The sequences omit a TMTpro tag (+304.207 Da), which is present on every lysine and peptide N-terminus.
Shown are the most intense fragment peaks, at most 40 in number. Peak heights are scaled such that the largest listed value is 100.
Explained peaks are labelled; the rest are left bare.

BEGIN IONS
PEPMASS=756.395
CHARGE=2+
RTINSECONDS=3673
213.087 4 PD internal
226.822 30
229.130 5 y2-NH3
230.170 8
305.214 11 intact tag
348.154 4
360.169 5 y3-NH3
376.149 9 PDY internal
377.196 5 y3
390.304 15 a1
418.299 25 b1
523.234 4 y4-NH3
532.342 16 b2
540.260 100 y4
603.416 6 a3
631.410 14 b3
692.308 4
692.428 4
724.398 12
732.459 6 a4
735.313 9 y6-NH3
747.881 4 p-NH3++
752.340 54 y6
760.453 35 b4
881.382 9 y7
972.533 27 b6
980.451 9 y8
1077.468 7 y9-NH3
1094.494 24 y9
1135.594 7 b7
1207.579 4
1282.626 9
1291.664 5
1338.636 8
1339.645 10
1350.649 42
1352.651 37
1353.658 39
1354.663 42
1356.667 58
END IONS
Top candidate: INVEPDYMAR
Confidence: 99%
Other candidates: none found
Share of listed intensity explained: 57%
Bonds covered: 6 of 9
Precursor neutral mass: 1510.775 Da
Residues whose order the peaks leave open: P5-D6, M8-R10

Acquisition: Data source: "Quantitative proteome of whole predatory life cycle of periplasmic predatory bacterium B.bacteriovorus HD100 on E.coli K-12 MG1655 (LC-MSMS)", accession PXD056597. Taxon: Bdellovibrio bacteriovorus HD100. The sample: strain: HD100 and K-12 MG1655; material: cell pellet; genotype: wild type; medium: Ca/HEPES buffer. Enzyme: trypsin. The data come from Orbitrap Fusion Lumos.